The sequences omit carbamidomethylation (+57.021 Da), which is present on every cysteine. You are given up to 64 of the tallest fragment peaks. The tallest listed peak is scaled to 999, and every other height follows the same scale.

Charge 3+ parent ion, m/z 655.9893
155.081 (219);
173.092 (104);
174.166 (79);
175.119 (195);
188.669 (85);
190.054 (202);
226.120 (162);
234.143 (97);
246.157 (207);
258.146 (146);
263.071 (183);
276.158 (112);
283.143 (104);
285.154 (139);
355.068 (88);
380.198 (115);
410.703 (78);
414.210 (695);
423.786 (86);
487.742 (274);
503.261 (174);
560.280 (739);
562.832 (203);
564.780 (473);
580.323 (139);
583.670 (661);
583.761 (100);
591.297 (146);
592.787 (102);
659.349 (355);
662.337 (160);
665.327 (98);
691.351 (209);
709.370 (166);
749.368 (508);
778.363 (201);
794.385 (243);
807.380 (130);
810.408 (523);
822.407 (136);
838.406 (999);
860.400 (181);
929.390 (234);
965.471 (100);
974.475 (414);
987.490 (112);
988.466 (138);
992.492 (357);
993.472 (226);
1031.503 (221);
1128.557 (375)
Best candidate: REQPPTEPGPQSASEVEK (99%)
PTMs: none; Molecular formula: C82H132N24O32; Share of listed intensity explained: 53%; Backbone bonds with an ion: 9 of 17; Protein: Opioid growth factor receptor (OGFR, Q9NZT2); Protein positions: 392-409; Organism: Homo sapiens
Fragment assignments: 155.081 [int. PG]; 226.120 [int. QP]; 258.146 [y2-H2O]; 276.158 [y2]; 283.143 [int. GPQ]; 410.703 [b7-H2O^2]; 414.210 [b3]; 487.742 [y9^2]; 564.780 [y11^2]; 591.297 [y5]; 662.337 [y6]; 691.351 [b6-H2O]; 709.370 [b6]; 749.368 [y7]; 810.408 [a7]; 838.406 [b7]; 860.400 [y8-NH3]; 974.475 [y9]; 992.492 [b9]; 1031.503 [y10]; 1128.557 [y11]

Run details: This sample is of Homo sapiens origin. Recorded for this sample: strain: OSU-CLL; material: cells; treatment: alkyne-tagged analog 19; time: 2 h; extract: click-chemistry biotin azide streptavidin pull-down, tryptic digest. Proteins were subjected to digestion with trypsin. Spectra were acquired by HCD fragmentation; the instrument was Orbitrap Fusion Lumos.